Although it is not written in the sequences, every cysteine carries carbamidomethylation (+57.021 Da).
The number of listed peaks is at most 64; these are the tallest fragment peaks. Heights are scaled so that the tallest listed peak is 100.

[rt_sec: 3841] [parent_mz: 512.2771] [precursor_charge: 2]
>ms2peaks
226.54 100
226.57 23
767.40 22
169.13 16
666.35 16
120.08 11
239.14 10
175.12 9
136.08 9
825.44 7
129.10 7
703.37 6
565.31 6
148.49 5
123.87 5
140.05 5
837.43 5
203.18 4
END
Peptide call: [Acetyl]-TLTTNLYR
Assignment confidence: very strong
Also possible: none
PTMs: acetylation on the N-terminus; Monoisotopic mass: 1022.5397 Da; Precursor mass error: -0.0 ppm; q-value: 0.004; Protein match: Uncharacterized protein (FOMPIDRAFT_40340, S8FMG0); Protein positions: 2-9; Observed mass: 1022.540 Da
Peak identities: 175.12 y1, 565.31 y4, 666.35 y5, 767.40 y6, 239.14 b2-H2O, 136.08 Imm-Y

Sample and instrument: organism=Fomitopsis pinicola. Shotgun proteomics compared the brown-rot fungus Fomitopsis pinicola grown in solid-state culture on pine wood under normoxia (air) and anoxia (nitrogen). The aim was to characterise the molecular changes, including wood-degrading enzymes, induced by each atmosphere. The enzyme used for digestion was trypsin. The experiment used Orbitrap Exploris 480 as its mass spectrometer.